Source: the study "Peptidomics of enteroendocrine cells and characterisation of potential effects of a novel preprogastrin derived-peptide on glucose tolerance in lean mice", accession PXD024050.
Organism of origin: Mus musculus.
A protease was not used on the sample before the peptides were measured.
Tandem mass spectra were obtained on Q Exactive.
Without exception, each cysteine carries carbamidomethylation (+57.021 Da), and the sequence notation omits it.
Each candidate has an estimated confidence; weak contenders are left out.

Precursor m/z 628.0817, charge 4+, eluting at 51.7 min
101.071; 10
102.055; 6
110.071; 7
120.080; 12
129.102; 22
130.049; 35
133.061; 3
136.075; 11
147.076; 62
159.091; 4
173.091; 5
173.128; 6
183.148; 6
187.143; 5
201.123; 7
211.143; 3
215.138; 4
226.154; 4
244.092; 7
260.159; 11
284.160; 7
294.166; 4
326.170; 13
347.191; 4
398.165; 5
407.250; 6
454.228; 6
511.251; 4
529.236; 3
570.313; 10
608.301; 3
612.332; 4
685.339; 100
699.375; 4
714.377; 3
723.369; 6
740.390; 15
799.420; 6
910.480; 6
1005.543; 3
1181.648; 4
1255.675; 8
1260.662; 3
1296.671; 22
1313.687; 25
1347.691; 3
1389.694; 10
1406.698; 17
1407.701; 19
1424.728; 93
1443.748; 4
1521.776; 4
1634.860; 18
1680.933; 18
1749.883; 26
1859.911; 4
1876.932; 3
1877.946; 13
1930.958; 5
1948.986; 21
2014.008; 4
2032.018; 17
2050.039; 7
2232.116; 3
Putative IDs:
- RHLYDPKLGTDQPLDQATISLQ - very high
Mods: none
Chemical formula: C110H177N31O36
Mass error: +0.2 ppm
Share of listed intensity explained: 77%
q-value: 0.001
Neutral mass: 2508.298 Da
Fragment ions:
101.071 imm. Q
110.071 imm. H
130.049 y1-NH3
136.075 imm. Y
147.076 y1
173.091 internal-AT
173.128 internal-IS-CO
183.148 internal-PL-CO
187.143 internal-TI-CO
201.123 internal-IS
211.143 internal-PL
215.138 internal-TI
226.154 internal-PK
244.092 internal-DQ
260.159 y2
294.166 b2
326.170 internal-PLD
347.191 y3
407.250 b3
454.228 internal-DQPL
529.236 internal-HLYD
570.313 b4
612.332 internal-PKLGTD
685.339 b5
910.480 b7
1181.648 b10
1296.671 b11
1406.698 b12-H2O
1407.701 b12-NH3
1424.728 b12
1521.776 b13
1634.860 b14
1749.883 b15
1859.911 b16-H2O
1877.946 b16
1930.958 b17-H2O
1948.986 b17
2032.018 b18-H2O
2050.039 b18
2232.116 b20-H2O